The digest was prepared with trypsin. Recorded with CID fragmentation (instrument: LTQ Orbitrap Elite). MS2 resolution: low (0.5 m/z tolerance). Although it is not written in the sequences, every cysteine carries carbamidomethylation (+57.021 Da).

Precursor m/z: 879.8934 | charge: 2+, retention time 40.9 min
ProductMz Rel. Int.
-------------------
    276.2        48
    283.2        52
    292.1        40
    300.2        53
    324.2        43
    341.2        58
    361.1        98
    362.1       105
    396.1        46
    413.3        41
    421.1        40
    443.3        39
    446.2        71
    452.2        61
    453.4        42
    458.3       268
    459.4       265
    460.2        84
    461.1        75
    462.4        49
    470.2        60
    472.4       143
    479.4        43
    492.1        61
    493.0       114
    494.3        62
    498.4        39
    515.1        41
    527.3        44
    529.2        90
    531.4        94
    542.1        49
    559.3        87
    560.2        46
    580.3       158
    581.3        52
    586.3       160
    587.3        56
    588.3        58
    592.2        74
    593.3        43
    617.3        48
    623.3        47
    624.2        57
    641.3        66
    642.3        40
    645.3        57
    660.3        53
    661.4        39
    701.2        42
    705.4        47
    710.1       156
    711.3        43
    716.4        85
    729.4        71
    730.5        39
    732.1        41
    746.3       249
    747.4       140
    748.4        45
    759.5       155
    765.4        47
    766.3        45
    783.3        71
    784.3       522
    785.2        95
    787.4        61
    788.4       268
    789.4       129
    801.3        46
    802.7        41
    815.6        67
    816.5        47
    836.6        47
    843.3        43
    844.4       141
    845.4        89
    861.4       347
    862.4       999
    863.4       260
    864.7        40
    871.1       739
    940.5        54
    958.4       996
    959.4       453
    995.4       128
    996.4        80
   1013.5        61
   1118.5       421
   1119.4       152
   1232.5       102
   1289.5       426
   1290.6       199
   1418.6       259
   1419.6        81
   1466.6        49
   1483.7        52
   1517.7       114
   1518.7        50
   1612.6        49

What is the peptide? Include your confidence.
- QLVEGNCPDCGGPVEK	secure

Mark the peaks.
276.2 is y2 | 324.2 is b3-NH3 | 341.2 is b3 | 452.2 is b4-H2O | 470.2 is b4 | 472.4 is y4 | 527.3 is b5 | 529.2 is y5 | 586.3 is y6 | 587.3 is y6 M+1 | 623.3 is b6-H2O | 624.2 is b6-NH3 | 641.3 is b6 | 645.3 is y12^2 | 710.1 is y13^2 | 729.4 is y7-NH3 | 730.5 is y7-NH3 M+1 | 746.3 is y7 | 747.4 is y7 M+1 | 759.5 is y14^2 | 783.3 is b7-H2O | 784.3 is b7-NH3 | 785.2 is b7-NH3 M+1 | 801.3 is b7 | 843.3 is y8-H2O | 844.4 is y8-NH3 | 845.4 is y8-NH3 M+1 | 861.4 is y8 | 871.1 is precursor-H2O^2 | 940.5 is y9-H2O | 958.4 is y9 | 959.4 is y9 M+1 | 995.4 is b9-H2O | 1013.5 is b9 | 1118.5 is y10 | 1119.4 is y10 M+1 | 1232.5 is y11 | 1289.5 is y12 | 1290.6 is y12 M+1 | 1418.6 is y13 | 1419.6 is y13 M+1 | 1466.6 is b14-NH3 | 1483.7 is b14 | 1517.7 is y14 | 1518.7 is y14 M+1 | 1612.6 is b15

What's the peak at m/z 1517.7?
m/z 1517.7 is y14: the last 14 residues (VEGNCPDCGGPVEK), charge 1+.

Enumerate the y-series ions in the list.
y2, y4, y5, y6, y7, y8, y9, y10, y11, y12, y13 and y14.